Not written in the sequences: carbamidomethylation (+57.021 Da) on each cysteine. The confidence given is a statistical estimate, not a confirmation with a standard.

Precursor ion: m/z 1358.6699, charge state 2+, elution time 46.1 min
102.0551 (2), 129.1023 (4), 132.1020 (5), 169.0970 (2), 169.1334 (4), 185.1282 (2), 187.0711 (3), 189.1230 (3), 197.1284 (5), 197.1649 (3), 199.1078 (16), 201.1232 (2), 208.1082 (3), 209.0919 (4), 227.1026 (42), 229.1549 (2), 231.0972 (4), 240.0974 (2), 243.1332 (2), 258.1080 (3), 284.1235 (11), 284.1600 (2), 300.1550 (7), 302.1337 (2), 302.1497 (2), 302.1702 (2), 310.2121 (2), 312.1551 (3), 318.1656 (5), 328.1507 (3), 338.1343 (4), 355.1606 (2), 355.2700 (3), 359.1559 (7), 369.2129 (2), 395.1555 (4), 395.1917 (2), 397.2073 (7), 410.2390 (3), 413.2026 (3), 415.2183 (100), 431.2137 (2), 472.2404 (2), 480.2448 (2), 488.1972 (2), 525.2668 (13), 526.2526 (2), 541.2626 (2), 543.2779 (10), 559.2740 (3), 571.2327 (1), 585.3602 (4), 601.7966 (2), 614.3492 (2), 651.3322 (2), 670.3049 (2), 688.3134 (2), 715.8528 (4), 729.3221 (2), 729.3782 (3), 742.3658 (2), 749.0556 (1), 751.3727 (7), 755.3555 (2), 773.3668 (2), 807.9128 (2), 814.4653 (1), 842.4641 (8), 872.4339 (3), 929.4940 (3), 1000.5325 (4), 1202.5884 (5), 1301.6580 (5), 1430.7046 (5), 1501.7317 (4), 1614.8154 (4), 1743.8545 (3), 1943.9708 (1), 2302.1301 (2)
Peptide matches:
#1 KLIGSDDISASDVEALESLTEQPEGL (99%)
Theoretical neutral mass: 2715.3338 Da; Explained intensity: 83%; Bonds covered: 18 of 25; From protein: VWFD domain-containing protein (BOX15_Mlig008746g5, A0A267G4B8); Location: 370-395; Protein's organism: Macrostomum lignano; Precursor neutral mass: 2715.325 Da; Residues the ladder does not order: K1-I3, G4-D6, S11-D12, S18-L19, T20-E21
Peak assignments: 132.10 -> y1; 189.12 -> y2; 318.17 -> y3; 415.22 -> y4; 543.28 -> y5; 773.37 -> y7; 355.27 -> b3; 614.35 -> b6; 729.38 -> b7; 842.46 -> b8; 929.49 -> b9; 1000.53 -> b10; 1202.59 -> b12; 1301.66 -> b13; 651.33 -> b13^2+; 1430.70 -> b14; 715.85 -> b14^2+; 1501.73 -> b15; 751.37 -> b15^2+; 1614.82 -> b16; 807.91 -> b16^2+; 1743.85 -> b17; 872.43 -> b17^2+; 1943.97 -> b19; 2302.13 -> b22; 300.16 -> y3-H2O; 397.21 -> y4-H2O; 525.27 -> y5-H2O; 526.25 -> y5-NH3; 755.36 -> y7-H2O; 742.37 -> b15-H2O^2+; 814.47 -> a8; 185.13 -> int(AL); 187.07 -> int(EG); 199.11 -> int(PE-CO); 201.12 -> int(IS); 209.09 -> int(PE-H2O); 227.10 -> int(PE); 231.10 -> int(TE); 240.10 -> int(EQ-H2O); 243.13 -> int(LE); 258.11 -> int(EQ); 284.12 -> int(PEG); 284.16 -> int(SLT-H2O); 302.13 -> int(SDV); 302.17 -> int(SLT); 355.16 -> int(EQP); 359.16 -> int(TEQ); 431.21 -> int(ESLT); 472.24 -> int(LTEQ); 102.06 -> Imm-E

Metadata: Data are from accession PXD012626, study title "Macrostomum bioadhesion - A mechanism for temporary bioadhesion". organism=Macrostomum lignano. Sample details: strain: DV1; material: adhesive footprints. Proteins were digested with chymotrypsin. The mass spectrometer used was Q Exactive, with HCD as the fragmentation method.